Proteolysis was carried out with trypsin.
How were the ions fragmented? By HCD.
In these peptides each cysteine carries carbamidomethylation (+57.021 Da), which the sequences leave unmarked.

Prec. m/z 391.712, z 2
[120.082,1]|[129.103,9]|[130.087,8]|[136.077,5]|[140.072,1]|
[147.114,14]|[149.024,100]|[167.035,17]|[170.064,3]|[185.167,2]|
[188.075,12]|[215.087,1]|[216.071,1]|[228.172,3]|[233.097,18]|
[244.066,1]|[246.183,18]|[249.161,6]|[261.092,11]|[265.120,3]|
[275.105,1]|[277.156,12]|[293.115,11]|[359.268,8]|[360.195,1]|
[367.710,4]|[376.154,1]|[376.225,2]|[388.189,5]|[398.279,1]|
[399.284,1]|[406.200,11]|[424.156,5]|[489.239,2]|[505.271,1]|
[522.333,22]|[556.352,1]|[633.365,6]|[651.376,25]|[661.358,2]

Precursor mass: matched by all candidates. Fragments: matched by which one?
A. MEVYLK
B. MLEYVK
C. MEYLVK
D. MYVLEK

C; MEYLVK. Totals of matched b and y ions: 4 for A, 3 for B, 7 for C and 2 for D.

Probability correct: 0.99
Fragment ions: 129.103: y1-H2O | 130.087: y1-NH3 | 136.077: immonium Y | 147.114: y1 | 228.172: y2-H2O | 233.097: a2 | 246.183: y2 | 261.092: b2 | 359.268: y3 | 376.225: internal YLV | 388.189: internal EYL-H2O | 406.200: internal EYL | 424.156: b3 | 505.271: internal EYLV | 522.333: y4 | 633.365: y5-H2O | 651.376: y5